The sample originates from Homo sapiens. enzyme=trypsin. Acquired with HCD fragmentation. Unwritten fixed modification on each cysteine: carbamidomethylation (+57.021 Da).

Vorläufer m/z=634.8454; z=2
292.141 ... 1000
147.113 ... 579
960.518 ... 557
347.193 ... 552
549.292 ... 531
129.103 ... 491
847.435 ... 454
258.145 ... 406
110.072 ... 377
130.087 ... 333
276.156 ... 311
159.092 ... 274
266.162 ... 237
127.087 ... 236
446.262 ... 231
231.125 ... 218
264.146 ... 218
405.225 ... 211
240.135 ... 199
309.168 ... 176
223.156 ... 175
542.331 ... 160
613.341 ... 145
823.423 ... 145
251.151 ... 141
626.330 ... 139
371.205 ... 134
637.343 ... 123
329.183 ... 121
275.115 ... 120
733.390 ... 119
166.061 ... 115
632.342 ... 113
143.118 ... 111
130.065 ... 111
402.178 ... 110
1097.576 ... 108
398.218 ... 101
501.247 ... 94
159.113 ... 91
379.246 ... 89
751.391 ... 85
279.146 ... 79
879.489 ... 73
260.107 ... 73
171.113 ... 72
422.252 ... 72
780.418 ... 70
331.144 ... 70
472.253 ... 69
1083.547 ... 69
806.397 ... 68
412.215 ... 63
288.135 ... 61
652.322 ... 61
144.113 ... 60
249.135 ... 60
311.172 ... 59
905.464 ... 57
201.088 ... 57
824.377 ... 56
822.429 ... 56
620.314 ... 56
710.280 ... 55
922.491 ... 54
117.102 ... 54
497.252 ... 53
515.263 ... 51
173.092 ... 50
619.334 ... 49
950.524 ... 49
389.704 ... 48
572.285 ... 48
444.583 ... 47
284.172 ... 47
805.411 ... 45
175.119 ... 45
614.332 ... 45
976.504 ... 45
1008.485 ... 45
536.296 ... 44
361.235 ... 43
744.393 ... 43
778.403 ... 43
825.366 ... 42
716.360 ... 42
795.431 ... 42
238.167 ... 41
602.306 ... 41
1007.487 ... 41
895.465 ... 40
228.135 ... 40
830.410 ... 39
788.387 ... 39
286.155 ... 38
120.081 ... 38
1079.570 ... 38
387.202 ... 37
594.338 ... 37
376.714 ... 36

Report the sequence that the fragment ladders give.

The 2+ precursor ion, m/z 634.8454, has neutral mass 1267.676 Da.

y ladder from the C-terminus, baseline water + proton = 19.018:
y1 147.113: +128.095 = K
y2 276.156: +129.043 = E
y3 347.193: +71.037 = A
y4 446.262: +99.069 = V
y5 632.342: +186.080 = W
y6 733.390: +101.048 = T
y7 847.435: +114.045 = N
y8 960.518: +113.083 = L/I
y9 1097.576: +137.058 = H
Whole peptide (MH+) minus the last y ion: 171.11 = K with the terminal +43.01

In the b series, reading runs from the N-terminus and begins at a proton (1.007):
b(n) 309.168: +308.161 = a gap, not read here
b(n) 422.252: +113.084 = L/I
b(n) 536.296: +114.044 = N
b(n) 637.343: +101.047 = T
b(n) 823.423: +186.080 = W
b(n) 922.491: +99.068 = V
Last b -> MH+ - H2O (whole peptide): 328.18 = a gap, not read here

Sequence matched: [+43.0058]-KHINTWVAEK (theoretical mass 1267.667 Da). The masses do not tell L from I, so that choice is not read from the ladders.

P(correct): 0.99
Ions assigned: 147.113 (y1+); 276.156 (y2+); 347.193 (y3+); 446.262 (y4+); 632.342 (y5+); 733.390 (y6+); 847.435 (y7+); 960.518 (y8+); 1097.576 (y9+); 549.292 (y9++); 309.168 (b2+); 422.252 (b3+); 536.296 (b4+); 637.343 (b5+); 823.423 (b6+); 412.215 (b6++); 922.491 (b7+); 129.103 (y1-H2O+); 130.087 (y1-NH3+); 258.145 (y2-H2O+); 329.183 (y3-H2O+); 614.332 (y5-H2O+); 716.360 (y6-NH3+); 830.410 (y7-NH3+); 472.253 (y8-NH3++); 1079.570 (y9-H2O+); 292.141 (b2-NH3+); 405.225 (b3-NH3+); 619.334 (b5-H2O+); 620.314 (b5-NH3+); 805.411 (b6-H2O+); 806.397 (b6-NH3+); 905.464 (b7-NH3+); 976.504 (b8-NH3+); 144.113 (a1+); 795.431 (a6+); 626.330 (p-NH3++); 143.118 (int. VA-CO); 171.113 (int. VA); 173.092 (int. AE-CO); 201.088 (int. AE); 223.156 (int. HI-CO); 228.135 (int. IN); 251.151 (int. HI); 286.155 (int. WV); 288.135 (int. TW); 387.202 (int. TWV); 402.178 (int. NTW); 501.247 (int. NTWV); 515.263 (int. INTW); 110.072 (imm H); 159.092 (imm W)